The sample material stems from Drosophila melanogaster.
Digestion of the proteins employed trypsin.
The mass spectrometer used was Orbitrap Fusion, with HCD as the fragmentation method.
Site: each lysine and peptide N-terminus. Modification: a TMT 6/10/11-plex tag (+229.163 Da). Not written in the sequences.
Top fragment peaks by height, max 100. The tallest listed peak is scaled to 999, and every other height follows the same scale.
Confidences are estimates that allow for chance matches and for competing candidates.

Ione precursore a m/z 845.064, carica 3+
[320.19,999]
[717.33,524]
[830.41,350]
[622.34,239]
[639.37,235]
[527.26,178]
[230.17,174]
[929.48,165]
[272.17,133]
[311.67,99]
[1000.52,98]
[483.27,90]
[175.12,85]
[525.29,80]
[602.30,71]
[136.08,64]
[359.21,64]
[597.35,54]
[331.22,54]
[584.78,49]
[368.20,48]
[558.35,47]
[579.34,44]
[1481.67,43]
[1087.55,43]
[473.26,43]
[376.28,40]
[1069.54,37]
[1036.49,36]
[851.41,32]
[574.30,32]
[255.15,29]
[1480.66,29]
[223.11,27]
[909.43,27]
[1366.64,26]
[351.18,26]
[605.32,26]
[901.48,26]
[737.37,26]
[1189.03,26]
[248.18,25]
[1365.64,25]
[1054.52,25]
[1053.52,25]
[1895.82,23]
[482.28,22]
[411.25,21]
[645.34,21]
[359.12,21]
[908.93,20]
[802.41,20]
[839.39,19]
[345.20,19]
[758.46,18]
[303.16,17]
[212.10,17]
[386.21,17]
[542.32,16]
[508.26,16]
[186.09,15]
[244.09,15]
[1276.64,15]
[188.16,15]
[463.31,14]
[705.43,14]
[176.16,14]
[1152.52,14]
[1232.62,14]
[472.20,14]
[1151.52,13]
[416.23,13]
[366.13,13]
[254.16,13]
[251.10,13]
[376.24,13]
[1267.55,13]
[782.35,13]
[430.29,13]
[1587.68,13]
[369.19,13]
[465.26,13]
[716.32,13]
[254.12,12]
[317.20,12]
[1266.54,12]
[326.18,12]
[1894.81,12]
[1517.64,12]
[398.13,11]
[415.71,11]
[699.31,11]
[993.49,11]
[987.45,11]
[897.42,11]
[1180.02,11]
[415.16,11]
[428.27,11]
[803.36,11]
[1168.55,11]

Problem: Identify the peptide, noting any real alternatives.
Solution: ENEDLVASYDDGQNDPNRPR
Probability: 0.99
Alternative assignments: none in contention

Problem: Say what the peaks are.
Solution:
imm Y 136.08
y1 175.12
int GQ 186.09
int PN 212.10
int SY-CO 223.11
whole tag 230.17
int NE 244.09
int SY 251.10
y2-H2O 254.16
y2-NH3 255.15
y2 272.17
y5-NH3++ 311.67
y5++ 320.19
a1 331.22
int NED 359.12
b1 359.21
int SYD 366.13
int PNR 368.20
y6-NH3++ 369.19
y3-NH3 411.25
int DGQN 415.16
y3 428.27
int PNRP 465.26
int NEDL 472.20
b2 473.26
y4-NH3 525.29
y9++ 527.26
y4 542.32
a3 574.30
y10++ 584.78
b3 602.30
y5-NH3 622.34
y5 639.37
b4-H2O 699.31
b4 717.33
y6-NH3 737.37
a5 802.41
b5 830.41
parent-NH3+++ 839.39
y7-NH3 851.41
a6 901.48
y16++ 908.93
y16++ isotope 909.43
b6 929.48
b7 1000.52
y9-NH3 1036.49
y9 1053.52
y9 isotope 1054.52
b8-H2O 1069.54
b8 1087.55
y10-NH3 1151.52
y10-NH3 isotope 1152.52
y10 1168.55
y11-NH3 1266.54
y11-NH3 isotope 1267.55
b10 1365.64
b10 isotope 1366.64
b11 1480.66
b11 isotope 1481.67
y14-NH3 1587.68
b15 1894.81
b15 isotope 1895.82

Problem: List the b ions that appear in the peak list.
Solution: b1, b2, b3, b4, b5, b6, b7, b8, b10, b11 and b15.